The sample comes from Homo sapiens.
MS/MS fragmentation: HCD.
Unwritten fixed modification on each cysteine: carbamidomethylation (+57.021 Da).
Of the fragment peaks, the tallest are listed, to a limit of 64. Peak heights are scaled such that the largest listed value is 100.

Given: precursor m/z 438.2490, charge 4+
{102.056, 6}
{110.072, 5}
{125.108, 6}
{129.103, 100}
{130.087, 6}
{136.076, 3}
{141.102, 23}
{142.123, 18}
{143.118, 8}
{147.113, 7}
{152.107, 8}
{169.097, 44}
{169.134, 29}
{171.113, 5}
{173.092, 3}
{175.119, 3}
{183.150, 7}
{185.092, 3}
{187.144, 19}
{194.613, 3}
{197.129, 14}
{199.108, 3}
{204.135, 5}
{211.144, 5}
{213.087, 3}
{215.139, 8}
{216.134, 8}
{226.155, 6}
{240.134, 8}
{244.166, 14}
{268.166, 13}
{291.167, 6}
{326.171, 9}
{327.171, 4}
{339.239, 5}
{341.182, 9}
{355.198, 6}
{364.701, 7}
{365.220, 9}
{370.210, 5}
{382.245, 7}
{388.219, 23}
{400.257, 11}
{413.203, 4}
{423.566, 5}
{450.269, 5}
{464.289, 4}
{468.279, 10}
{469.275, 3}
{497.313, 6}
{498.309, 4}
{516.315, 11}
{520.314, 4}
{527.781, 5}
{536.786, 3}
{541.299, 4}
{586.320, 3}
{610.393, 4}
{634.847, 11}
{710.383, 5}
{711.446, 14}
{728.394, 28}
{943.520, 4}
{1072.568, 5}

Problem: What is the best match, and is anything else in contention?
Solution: LTPAVPVESKPDKPSGK
Est. probability: 99%

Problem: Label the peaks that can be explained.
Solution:
- immonium E, 102.056
- y1-H2O+, 129.103
- y1-NH3+, 130.087
- y1+, 147.113
- a2+, 187.144
- y4++, 194.613
- b2-H2O+, 197.129
- y2+, 204.135
- b2+, 215.139
- internal PAV, 268.166
- y3+, 291.167
- internal PVE, 326.171
- internal KPD, 341.182
- y7++, 364.701
- b4-H2O+, 365.220
- y4-H2O+, 370.210
- y4+, 388.219
- internal PVES, 413.203
- y12+++, 423.566
- b5-H2O+, 464.289
- internal KPDK, 469.275
- y5-H2O+, 498.309
- y5+, 516.315
- y10-H2O++, 527.781
- y10++, 536.786
- internal PVESK, 541.299
- y11++, 586.320
- y12++, 634.847
- y7-H2O+, 710.383
- y7+, 728.394
- y9+, 943.520
- y10+, 1072.568

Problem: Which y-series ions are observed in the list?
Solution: y1, y2, y3, y4, y5, y7, y9, y10, y11 and y12.

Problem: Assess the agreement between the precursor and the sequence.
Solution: -0.2 ppm, based on a calculated m/z of 438.2491.